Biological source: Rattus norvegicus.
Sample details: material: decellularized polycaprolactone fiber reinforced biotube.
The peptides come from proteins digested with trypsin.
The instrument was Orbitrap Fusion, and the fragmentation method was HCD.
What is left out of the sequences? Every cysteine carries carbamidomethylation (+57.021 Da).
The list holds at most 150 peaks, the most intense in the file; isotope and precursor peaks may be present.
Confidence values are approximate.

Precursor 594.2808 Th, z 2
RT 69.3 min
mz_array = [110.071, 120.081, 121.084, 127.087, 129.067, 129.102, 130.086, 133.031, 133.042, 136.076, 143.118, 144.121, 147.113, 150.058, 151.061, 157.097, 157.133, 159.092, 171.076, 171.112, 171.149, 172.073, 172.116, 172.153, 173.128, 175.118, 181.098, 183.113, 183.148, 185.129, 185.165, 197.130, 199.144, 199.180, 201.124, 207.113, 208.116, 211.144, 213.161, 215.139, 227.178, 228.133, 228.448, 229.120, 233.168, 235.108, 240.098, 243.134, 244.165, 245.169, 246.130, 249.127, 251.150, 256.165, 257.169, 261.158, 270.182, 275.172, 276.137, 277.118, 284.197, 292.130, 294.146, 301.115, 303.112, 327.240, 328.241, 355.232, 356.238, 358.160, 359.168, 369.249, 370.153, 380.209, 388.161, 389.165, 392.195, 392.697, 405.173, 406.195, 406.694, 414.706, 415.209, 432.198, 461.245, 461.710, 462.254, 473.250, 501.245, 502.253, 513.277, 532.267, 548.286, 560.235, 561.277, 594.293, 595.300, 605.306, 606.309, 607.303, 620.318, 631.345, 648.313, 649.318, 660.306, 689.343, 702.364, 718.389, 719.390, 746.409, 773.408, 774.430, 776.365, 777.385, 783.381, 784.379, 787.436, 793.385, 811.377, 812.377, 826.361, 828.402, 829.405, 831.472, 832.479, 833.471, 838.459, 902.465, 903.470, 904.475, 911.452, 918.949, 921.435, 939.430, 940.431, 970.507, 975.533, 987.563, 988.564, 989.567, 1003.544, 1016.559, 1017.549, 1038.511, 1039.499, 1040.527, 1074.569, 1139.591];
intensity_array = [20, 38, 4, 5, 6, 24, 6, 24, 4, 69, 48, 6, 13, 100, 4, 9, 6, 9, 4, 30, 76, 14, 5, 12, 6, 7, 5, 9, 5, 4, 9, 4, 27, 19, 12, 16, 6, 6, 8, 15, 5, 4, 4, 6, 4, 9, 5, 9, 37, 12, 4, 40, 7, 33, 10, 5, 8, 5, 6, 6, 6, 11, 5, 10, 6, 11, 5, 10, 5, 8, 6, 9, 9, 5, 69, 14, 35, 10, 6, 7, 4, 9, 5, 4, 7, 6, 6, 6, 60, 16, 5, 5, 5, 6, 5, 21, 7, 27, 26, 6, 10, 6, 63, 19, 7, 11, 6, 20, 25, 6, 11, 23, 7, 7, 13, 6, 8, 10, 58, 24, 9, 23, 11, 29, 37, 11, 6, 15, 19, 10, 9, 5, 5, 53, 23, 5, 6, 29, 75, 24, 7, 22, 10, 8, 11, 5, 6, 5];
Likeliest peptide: SYHIFYQVM [99%]
Calculated mass: 1186.5481 Da
Share of listed intensity explained: 34%
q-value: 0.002
Species: Rattus norvegicus
Residues the ladder does not order: S1-H3
What each peak is: 150.058: y1; 249.127: y2; 388.161: b3; 501.245: b4; 648.313: b5; 811.377: b6; 406.195: b6^2+; 939.430: b7; 1038.511: b8; 783.381: y6-NH3; 370.153: b3-H2O; 461.710: b7-NH3^2+; 473.250: a4; 620.318: a5; 110.071: H immonium; 120.081: F immonium; 136.076: Y immonium; 121.084: F immonium iso1; 151.061: y1 iso1; 389.165: b3 iso1; 406.694: b6^2+ iso1; 502.253: b4 iso1; 649.318: b5 iso1; 784.379: y6-NH3 iso1; 812.377: b6 iso1; 940.431: b7 iso1